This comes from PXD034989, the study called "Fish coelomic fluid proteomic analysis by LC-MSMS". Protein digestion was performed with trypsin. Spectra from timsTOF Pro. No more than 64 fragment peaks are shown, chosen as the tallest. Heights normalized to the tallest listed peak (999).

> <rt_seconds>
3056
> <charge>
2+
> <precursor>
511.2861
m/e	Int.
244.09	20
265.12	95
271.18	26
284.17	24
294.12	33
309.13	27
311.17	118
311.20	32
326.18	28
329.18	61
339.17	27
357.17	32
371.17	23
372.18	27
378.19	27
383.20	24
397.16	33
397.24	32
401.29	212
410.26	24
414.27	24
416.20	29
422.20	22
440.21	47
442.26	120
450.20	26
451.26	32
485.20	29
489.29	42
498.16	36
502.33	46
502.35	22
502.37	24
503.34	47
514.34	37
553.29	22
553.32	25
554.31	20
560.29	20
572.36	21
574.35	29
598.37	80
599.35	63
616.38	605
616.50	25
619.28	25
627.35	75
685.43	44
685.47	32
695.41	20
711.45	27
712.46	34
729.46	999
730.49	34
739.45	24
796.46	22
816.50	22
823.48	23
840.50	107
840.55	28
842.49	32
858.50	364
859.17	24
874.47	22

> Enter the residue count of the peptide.
Peptide length = 8 residues.

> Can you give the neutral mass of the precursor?
Evaluating 2 × (m/z − 1.00728) gives 1020.558 Da.

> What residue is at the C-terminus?
Residue: arginine (R).

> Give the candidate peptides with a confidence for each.
YEINTLIR
Confidence in the match: very high

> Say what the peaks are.
265.12,a2
271.18,y2-NH3
311.17,int. INT-H2O
329.18,int. INT
339.17,int. EIN-H2O
357.17,int. EIN
401.29,y3
442.26,int. INTL
502.33,y4
598.37,y5-H2O
599.35,y5-NH3
616.38,y5
711.45,y6-H2O
729.46,y6
840.50,y7-H2O
858.50,y7